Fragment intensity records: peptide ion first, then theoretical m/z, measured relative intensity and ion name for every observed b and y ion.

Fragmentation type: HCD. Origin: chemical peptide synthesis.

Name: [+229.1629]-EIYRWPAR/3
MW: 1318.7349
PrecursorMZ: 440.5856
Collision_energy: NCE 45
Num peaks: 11
172.108 2 y3^2
175.119 89 y1
246.156 13 y2
343.209 49 y3
359.213 100 b1
396.234 25 b4^2
424.730 2 y6^2
472.297 46 b2
481.272 3 y7^2
529.288 21 y4
635.360 16 b3

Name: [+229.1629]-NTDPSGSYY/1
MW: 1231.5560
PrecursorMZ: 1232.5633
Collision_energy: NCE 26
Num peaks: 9
344.213 5 b1
445.261 5 b2
560.288 100 b3
657.341 1 b4
673.283 7 y6
744.373 6 b5
801.394 5 b6
888.426 13 b7
1051.489 16 b8

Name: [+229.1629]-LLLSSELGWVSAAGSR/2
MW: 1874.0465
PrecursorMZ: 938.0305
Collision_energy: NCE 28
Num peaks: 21
175.119 17 y1
262.151 2 y2
319.172 12 y3
343.254 100 b1
390.210 13 y4
456.338 95 b2
461.247 10 y5
548.279 26 y6
569.422 77 b3
647.347 15 y7
656.454 26 b4
833.426 10 y8
872.529 30 b6
890.448 32 y9
985.613 23 b7
1003.532 24 y10
1042.635 14 b8
1132.575 6 y11
1228.714 5 b9
1306.639 22 y13
1419.723 12 y14